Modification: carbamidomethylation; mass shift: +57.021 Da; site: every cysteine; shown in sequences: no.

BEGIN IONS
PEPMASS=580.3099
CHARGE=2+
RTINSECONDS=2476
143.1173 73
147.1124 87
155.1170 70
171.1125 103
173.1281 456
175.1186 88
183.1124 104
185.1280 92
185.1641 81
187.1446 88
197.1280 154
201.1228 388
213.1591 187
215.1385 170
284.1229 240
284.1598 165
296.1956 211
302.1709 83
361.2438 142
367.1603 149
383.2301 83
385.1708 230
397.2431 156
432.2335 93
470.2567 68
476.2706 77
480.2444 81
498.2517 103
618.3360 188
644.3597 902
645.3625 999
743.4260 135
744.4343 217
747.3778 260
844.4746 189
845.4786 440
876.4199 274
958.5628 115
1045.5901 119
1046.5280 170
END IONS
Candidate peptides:
1. LGLEESVAWR, probability 99%
Modified residues: none
Formula: C52H82N14O16
Monoisotopic mass: 1158.6033 Da
Mass error: +1.7 ppm
Matched intensity: 16%
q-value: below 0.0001
Identified fragments: [(143.1173, "a2"), (171.1125, "b2"), (175.1186, "y1"), (432.2335, "y3"), (618.3360, "y5"), (747.3778, "y6"), (876.4199, "y7"), (1046.5280, "y9")]

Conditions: Digest: trypsin. Peptides were fragmented with HCD and the spectra were recorded on Q Exactive.